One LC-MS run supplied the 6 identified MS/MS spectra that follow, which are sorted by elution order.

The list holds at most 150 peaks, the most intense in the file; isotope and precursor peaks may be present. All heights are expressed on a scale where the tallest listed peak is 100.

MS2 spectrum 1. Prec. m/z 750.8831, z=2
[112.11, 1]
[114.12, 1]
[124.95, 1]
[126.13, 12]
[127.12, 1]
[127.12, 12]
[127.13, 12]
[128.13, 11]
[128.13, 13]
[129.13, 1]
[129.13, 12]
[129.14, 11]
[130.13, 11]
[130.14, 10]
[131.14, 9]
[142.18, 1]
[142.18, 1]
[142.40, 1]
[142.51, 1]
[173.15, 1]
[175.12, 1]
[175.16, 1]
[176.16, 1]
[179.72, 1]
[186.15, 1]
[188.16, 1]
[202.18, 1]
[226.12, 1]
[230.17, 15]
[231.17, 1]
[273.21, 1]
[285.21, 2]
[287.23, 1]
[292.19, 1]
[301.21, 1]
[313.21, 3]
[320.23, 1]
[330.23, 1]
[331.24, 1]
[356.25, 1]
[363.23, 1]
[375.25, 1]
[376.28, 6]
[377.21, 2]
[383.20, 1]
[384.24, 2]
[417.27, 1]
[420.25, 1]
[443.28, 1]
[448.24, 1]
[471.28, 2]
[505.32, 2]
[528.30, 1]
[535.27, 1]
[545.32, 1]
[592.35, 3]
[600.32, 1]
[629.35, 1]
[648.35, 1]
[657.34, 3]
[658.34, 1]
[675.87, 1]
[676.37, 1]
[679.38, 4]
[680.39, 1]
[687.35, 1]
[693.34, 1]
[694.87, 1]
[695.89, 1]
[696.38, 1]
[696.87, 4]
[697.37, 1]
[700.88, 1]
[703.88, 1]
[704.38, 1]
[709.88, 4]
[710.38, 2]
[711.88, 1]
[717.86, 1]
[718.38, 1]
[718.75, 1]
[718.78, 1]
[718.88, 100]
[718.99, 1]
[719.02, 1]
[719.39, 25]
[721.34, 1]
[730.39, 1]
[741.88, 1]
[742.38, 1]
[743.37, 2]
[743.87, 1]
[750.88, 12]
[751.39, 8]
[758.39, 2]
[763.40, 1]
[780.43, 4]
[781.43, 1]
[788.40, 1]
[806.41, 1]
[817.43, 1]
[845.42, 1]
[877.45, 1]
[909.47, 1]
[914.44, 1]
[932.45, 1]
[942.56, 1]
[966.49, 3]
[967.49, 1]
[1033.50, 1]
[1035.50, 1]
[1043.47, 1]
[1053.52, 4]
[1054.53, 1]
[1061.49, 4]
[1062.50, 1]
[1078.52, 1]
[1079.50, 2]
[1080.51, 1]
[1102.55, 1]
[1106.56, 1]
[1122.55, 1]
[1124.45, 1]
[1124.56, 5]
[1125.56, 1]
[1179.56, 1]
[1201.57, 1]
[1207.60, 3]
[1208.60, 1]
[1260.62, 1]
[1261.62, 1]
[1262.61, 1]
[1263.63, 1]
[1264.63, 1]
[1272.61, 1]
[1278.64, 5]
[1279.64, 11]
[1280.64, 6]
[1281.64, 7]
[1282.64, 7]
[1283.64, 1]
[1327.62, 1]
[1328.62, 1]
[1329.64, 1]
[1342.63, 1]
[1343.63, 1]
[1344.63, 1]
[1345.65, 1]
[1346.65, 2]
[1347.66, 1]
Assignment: (+229.16)-M(+15.99)ASGETSSEK(+229.16)
Match probability: 0.90
Peaks accounted for:
  376.28 y1
  505.32 y2
  592.35 y3
  679.38 y4
  780.43 y5
  909.47 y6
  966.49 y7
  1053.52 y8
  1124.56 y9
  377.21 b1
  448.24 b2
  535.27 b3
  721.34 b5
  763.40 y5-NH3
  1106.56 y9-H2O
  384.24 b2-CH4SO
  471.28 b3-CH4SO
  528.30 b4-CH4SO
  657.34 b5-CH4SO
  758.39 b6-CH4SO
  845.42 b7-CH4SO
  932.45 b8-CH4SO
  1061.49 b9-CH4SO
  420.25 a2
  693.34 a5
  718.88 precursor-CH4SO^2
  741.88 precursor-H2O^2
  750.88 precursor^2
  230.17 whole tag
  126.13 reporter
  127.12 reporter
  127.13 reporter
  128.13 reporter
  128.13 reporter
  129.13 reporter
  129.13 reporter
  129.14 reporter
  130.13 reporter
  130.14 reporter
  131.14 reporter
  231.17 whole tag 13C
  658.34 b5-CH4SO 13C
  680.39 y4 13C
  719.39 precursor-CH4SO^2 13C
  742.38 precursor-H2O^2 13C
  751.39 precursor^2 13C
  781.43 y5 13C
  967.49 y7 13C
  1054.53 y8 13C
  1062.50 b9-CH4SO 13C
  1125.56 y9 13C

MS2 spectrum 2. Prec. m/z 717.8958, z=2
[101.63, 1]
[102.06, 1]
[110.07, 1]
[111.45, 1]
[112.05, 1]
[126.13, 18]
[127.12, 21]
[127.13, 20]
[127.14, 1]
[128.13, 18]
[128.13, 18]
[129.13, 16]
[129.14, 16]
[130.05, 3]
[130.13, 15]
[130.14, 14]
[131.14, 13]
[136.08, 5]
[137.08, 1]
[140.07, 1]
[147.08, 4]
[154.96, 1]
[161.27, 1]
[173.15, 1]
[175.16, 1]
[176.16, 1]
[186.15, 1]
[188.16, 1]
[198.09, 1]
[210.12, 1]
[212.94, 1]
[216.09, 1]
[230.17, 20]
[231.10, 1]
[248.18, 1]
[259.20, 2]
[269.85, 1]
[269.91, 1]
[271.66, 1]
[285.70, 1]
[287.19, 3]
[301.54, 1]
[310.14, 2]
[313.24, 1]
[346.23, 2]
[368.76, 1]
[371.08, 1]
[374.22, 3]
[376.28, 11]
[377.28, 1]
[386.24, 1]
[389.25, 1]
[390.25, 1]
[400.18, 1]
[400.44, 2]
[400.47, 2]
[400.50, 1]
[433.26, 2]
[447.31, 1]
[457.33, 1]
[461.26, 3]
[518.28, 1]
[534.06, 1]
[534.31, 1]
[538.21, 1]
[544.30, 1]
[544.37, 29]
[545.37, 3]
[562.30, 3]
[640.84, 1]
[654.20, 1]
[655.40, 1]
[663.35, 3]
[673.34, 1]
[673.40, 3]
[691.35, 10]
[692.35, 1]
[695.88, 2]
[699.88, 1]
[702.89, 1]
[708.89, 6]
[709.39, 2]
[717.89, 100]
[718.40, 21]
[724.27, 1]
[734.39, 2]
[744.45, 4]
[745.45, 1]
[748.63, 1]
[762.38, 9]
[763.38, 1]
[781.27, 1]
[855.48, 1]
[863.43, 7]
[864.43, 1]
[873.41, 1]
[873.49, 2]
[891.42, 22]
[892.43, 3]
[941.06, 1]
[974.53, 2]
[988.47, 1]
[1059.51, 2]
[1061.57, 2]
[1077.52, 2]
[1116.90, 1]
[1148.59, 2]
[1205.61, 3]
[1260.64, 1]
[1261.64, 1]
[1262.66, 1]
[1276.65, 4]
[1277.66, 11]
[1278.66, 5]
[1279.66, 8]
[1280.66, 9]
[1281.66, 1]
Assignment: (+229.16)-GSSTEAEPAK(+229.16)
Match probability: 0.99
Peaks accounted for:
  376.28 y1
  447.31 y2
  544.37 y3
  673.40 y4
  744.45 y5
  873.49 y6
  974.53 y7
  1061.57 y8
  1148.59 y9
  287.19 b1
  374.22 b2
  461.26 b3
  562.30 b4
  691.35 b5
  762.38 b6
  891.42 b7
  988.47 b8
  1059.51 b9
  655.40 y4-H2O
  855.48 y6-H2O
  673.34 b5-H2O
  873.41 b7-H2O
  259.20 a1
  346.23 a2
  433.26 a3
  534.31 a4
  663.35 a5
  734.39 a6
  863.43 a7
  708.89 precursor-H2O^2
  717.89 precursor^2
  231.10 int. TE
  102.06 imm(E)
  230.17 whole tag
  126.13 reporter
  127.12 reporter
  127.13 reporter
  127.14 reporter
  128.13 reporter
  128.13 reporter
  129.13 reporter
  129.14 reporter
  130.13 reporter
  130.14 reporter
  131.14 reporter
  377.28 y1 13C
  545.37 y3 13C
  692.35 b5 13C
  709.39 precursor-H2O^2 13C
  718.40 precursor^2 13C
  745.45 y5 13C
  763.38 b6 13C
  864.43 a7 13C
  892.43 b7 13C

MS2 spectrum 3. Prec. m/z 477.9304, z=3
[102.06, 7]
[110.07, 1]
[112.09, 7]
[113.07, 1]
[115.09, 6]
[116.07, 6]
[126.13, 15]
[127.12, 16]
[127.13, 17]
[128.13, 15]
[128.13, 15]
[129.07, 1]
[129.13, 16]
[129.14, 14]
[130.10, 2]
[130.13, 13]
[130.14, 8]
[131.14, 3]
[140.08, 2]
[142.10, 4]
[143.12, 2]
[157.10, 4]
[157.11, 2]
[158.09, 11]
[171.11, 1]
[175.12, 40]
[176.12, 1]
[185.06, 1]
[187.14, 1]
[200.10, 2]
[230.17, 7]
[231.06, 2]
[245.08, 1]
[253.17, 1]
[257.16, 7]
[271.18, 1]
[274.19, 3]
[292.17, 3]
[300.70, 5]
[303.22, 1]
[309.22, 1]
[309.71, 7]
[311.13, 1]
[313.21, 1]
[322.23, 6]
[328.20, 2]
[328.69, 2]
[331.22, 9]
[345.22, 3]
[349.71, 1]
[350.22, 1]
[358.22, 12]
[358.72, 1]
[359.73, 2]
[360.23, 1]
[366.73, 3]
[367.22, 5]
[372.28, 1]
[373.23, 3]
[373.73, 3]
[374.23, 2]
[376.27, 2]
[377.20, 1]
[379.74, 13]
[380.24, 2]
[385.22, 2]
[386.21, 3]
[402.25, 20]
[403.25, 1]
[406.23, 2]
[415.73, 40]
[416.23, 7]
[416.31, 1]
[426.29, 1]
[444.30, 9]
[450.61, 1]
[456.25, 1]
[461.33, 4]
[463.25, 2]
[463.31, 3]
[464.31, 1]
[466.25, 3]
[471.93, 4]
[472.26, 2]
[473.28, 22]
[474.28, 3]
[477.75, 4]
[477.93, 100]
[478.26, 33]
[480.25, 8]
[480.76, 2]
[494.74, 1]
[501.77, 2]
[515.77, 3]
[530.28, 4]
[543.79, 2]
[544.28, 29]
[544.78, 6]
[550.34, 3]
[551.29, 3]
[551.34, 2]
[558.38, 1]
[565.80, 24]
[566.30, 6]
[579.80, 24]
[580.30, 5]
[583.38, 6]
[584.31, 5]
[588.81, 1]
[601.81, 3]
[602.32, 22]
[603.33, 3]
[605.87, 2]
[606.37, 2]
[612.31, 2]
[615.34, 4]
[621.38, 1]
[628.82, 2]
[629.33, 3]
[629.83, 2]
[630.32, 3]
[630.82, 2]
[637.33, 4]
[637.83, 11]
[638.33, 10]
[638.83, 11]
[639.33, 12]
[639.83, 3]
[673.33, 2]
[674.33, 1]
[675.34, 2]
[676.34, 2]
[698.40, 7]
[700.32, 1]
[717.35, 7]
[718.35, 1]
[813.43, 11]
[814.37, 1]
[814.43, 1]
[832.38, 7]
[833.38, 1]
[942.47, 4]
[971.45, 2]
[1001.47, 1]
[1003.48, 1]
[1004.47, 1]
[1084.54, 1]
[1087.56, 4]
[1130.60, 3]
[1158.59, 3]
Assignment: (+229.16)-TLRDDEAGAVR
Match probability: 0.99
Peaks accounted for:
  175.12 y1
  274.19 y2
  345.22 y3
  402.25 y4
  473.28 y5
  602.32 y6
  717.35 y7
  832.38 y8
  494.74 y9^2
  551.29 y10^2
  331.22 b1
  444.30 b2
  300.70 b3^2
  358.22 b4^2
  415.73 b5^2
  480.25 b6^2
  515.77 b7^2
  1087.56 b8
  544.28 b8^2
  1158.59 b9
  579.80 b9^2
  629.33 b10^2
  157.11 y1-H2O
  158.09 y1-NH3
  257.16 y2-NH3
  328.20 y3-NH3
  385.22 y4-NH3
  456.25 y5-NH3
  584.31 y6-H2O
  700.32 y7-NH3
  814.37 y8-H2O
  971.45 y9-NH3
  1084.54 y10-NH3
  426.29 b2-H2O
  583.38 b3-NH3
  698.40 b4-NH3
  349.71 b4-NH3^2
  813.43 b5-NH3
  942.47 b6-NH3
  303.22 a1
  416.31 a2
  1130.60 a9
  471.93 precursor-H2O^3
  477.93 precursor^3
  129.07 int. AG
  143.12 int. AV-CO
  171.11 int. AV
  200.10 int. AGA
  231.06 int. DD
  245.08 int. DE
  102.06 imm(E)
  112.09 imm(R-NH3)
  230.17 whole tag
  126.13 reporter
  127.12 reporter
  127.13 reporter
  128.13 reporter
  128.13 reporter
  129.13 reporter
  129.14 reporter
  130.13 reporter
  130.14 reporter
  131.14 reporter
  176.12 y1 13C
  358.72 b4^2 13C
  403.25 y4 13C
  416.23 b5^2 13C
  472.26 precursor-H2O^3 13C
  474.28 y5 13C
  478.26 precursor^3 13C
  480.76 b6^2 13C
  544.78 b8^2 13C
  580.30 b9^2 13C
  603.33 y6 13C
  718.35 y7 13C
  814.43 b5-NH3 13C
  833.38 y8 13C

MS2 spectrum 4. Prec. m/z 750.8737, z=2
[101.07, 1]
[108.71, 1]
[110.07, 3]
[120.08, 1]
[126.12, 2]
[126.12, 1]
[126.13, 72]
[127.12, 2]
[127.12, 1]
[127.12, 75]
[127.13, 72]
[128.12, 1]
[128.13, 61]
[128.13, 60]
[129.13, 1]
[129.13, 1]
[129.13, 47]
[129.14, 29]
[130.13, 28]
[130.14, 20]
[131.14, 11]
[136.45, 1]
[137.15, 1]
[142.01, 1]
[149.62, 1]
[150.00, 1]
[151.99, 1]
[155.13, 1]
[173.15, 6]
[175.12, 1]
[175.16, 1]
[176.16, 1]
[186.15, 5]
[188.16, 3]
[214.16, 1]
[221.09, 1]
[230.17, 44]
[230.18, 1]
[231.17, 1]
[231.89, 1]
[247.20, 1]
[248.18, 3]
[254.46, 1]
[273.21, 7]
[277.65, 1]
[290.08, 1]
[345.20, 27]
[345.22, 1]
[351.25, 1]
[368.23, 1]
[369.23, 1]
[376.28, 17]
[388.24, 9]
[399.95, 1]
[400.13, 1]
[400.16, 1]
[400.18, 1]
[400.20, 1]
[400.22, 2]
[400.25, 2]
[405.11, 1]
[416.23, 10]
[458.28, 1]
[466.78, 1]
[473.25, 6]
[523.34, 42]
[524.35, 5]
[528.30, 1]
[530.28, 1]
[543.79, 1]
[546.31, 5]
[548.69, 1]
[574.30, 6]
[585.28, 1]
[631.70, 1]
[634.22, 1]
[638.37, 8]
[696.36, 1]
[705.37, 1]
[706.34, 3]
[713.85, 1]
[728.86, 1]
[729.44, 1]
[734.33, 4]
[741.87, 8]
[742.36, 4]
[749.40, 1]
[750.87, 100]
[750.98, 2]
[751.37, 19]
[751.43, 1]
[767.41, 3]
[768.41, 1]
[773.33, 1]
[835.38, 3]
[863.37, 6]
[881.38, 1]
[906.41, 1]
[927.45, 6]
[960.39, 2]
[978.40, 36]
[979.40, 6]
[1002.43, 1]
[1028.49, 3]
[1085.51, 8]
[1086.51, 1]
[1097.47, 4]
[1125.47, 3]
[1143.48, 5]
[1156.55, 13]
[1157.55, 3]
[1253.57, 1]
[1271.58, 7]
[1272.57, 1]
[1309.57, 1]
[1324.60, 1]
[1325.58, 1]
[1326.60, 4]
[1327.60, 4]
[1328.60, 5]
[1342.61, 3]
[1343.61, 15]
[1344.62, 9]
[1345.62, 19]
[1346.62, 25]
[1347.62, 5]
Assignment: (+229.16)-DAGTC(+57.02)EDFK(+229.16)
Match probability: 0.99
Peaks accounted for:
  376.28 y1
  523.34 y2
  638.37 y3
  767.41 y4
  927.45 y5
  1028.49 y6
  1085.51 y7
  1156.55 y8
  345.20 b1
  416.23 b2
  473.25 b3
  574.30 b4
  734.33 b5
  863.37 b6
  978.40 b7
  1125.47 b8
  749.40 y4-H2O
  960.39 b7-H2O
  388.24 a2
  546.31 a4
  706.34 a5
  835.38 a6
  1097.47 a8
  741.87 precursor-H2O^2
  750.87 precursor^2
  290.08 int. C(+57.02)E
  405.11 int. C(+57.02)ED
  120.08 imm(F)
  230.17 whole tag
  126.12 reporter
  126.12 reporter
  126.13 reporter
  127.12 reporter
  127.12 reporter
  127.12 reporter
  127.13 reporter
  128.12 reporter
  128.13 reporter
  128.13 reporter
  129.13 reporter
  129.13 reporter
  129.13 reporter
  129.14 reporter
  130.13 reporter
  130.14 reporter
  131.14 reporter
  231.17 whole tag 13C
  524.35 y2 13C
  742.36 precursor-H2O^2 13C
  751.37 precursor^2 13C
  768.41 y4 13C
  979.40 b7 13C
  1086.51 y7 13C
  1157.55 y8 13C

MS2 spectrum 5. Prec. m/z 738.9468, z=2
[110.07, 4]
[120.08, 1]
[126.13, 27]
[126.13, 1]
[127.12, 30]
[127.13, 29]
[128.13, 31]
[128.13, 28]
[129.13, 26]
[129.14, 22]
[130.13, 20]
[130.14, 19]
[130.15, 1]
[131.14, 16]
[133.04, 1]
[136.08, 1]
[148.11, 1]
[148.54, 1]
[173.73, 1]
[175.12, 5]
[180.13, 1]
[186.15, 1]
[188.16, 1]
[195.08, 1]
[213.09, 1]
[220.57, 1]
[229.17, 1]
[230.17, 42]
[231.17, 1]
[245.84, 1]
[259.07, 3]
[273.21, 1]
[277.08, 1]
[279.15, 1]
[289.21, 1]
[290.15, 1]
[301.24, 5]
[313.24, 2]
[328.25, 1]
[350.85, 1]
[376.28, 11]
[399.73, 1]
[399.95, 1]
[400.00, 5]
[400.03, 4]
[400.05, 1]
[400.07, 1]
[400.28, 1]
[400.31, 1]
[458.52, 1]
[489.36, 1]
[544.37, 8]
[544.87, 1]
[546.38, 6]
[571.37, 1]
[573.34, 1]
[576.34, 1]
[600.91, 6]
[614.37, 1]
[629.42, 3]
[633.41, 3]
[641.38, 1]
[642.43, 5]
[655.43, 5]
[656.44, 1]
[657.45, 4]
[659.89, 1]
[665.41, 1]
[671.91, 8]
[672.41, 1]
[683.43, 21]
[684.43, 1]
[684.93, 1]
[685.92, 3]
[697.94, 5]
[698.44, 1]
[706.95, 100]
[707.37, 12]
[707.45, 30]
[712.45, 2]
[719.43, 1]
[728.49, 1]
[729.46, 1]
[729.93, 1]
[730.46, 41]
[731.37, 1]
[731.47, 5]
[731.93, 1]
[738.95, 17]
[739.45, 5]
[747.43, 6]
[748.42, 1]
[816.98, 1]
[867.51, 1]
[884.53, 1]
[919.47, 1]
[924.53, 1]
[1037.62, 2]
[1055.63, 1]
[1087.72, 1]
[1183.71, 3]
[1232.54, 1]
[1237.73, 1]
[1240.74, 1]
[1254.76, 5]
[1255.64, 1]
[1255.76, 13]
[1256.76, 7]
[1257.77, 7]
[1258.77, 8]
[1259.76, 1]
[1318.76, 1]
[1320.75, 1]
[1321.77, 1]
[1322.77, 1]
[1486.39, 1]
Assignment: (+42.01)-SM(+15.99)LK(+229.16)PSGLK(+229.16)
Match probability: 0.99
Peaks accounted for:
  376.28 y1
  489.36 y2
  546.38 y3
  633.41 y4
  730.46 y5
  1087.72 y6
  544.37 y6^2
  600.91 y7^2
  277.08 b2
  747.43 b4
  712.45 y5-H2O
  665.41 y8-H2O^2
  213.09 b2-CH4SO
  259.07 b2-H2O
  683.43 b4-CH4SO
  867.51 b6-CH4SO
  924.53 b7-CH4SO
  1037.62 b8-CH4SO
  719.43 a4
  706.95 precursor-CH4SO^2
  738.95 precursor^2
  655.43 int. LK(+229.16)PS
  230.17 whole tag
  126.13 reporter
  126.13 reporter
  127.12 reporter
  127.13 reporter
  128.13 reporter
  128.13 reporter
  129.13 reporter
  129.14 reporter
  130.13 reporter
  130.14 reporter
  130.15 reporter
  131.14 reporter
  231.17 whole tag 13C
  544.87 y6^2 13C
  656.44 int. LK(+229.16)PS 13C
  684.43 b4-CH4SO 13C
  707.45 precursor-CH4SO^2 13C
  731.47 y5 13C
  739.45 precursor^2 13C
  748.42 b4 13C

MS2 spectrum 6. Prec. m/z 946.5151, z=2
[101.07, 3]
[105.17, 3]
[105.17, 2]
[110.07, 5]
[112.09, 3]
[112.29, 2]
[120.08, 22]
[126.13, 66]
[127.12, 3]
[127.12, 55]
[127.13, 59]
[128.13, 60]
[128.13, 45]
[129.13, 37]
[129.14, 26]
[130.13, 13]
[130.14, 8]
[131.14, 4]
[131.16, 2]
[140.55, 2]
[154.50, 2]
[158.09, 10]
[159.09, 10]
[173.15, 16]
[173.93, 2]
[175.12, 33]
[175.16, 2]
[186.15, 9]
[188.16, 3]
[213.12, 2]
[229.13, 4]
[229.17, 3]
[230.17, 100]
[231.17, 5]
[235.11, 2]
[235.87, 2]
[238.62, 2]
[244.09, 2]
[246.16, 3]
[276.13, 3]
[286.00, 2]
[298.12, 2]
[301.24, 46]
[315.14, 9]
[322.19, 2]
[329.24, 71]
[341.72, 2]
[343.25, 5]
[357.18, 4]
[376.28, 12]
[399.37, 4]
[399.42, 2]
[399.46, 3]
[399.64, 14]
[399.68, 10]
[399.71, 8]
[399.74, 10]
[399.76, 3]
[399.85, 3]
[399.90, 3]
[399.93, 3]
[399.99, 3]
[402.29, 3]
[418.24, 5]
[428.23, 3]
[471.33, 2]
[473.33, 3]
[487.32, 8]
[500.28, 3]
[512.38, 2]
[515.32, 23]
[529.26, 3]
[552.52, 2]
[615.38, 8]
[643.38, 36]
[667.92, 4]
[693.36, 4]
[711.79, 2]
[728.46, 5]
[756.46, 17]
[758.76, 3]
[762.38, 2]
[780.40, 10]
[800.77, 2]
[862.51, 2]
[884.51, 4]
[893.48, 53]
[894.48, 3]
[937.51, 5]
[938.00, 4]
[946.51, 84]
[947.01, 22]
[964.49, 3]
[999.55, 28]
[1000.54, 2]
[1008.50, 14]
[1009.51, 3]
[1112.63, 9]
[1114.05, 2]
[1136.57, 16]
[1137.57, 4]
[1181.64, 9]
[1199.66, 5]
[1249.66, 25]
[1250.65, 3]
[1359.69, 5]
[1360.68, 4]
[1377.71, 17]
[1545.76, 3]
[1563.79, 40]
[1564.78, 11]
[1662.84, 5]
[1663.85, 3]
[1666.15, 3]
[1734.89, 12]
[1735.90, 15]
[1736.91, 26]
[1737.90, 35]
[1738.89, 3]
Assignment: (+229.16)-VWQLQDLSFQTAAR
Match probability: 0.99
Peaks accounted for:
  175.12 y1
  246.16 y2
  418.24 y4
  693.36 y6
  780.40 y7
  893.48 y8
  1008.50 y9
  1136.57 y10
  1249.66 y11
  1377.71 y12
  1563.79 y13
  329.24 b1
  515.32 b2
  643.38 b3
  756.46 b4
  884.51 b5
  999.55 b6
  1112.63 b7
  1199.66 b8
  158.09 y1-NH3
  229.13 y2-NH3
  1359.69 y12-H2O
  1181.64 b8-H2O
  301.24 a1
  487.32 a2
  615.38 a3
  728.46 a4
  937.51 precursor-H2O^2
  938.00 precursor-NH3^2
  946.51 precursor^2
  235.11 int. SF
  244.09 int. QD
  276.13 int. FQ
  315.14 int. WQ
  357.18 int. LQD
  428.23 int. WQL
  101.07 imm(Q)
  112.09 imm(R-NH3)
  120.08 imm(F)
  159.09 imm(W)
  230.17 whole tag
  126.13 reporter
  127.12 reporter
  127.13 reporter
  128.13 reporter
  128.13 reporter
  129.13 reporter
  129.14 reporter
  130.13 reporter
  130.14 reporter
  131.14 reporter
  231.17 whole tag 13C
  894.48 y8 13C
  947.01 precursor^2 13C
  1000.54 b6 13C
  1009.51 y9 13C
  1137.57 y10 13C
  1564.78 y13 13C

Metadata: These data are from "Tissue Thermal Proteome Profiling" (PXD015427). The origin of the sample is Rattus norvegicus. Enzyme: trypsin. The fragmentation method was HCD, and the measurements were made on Q Exactive.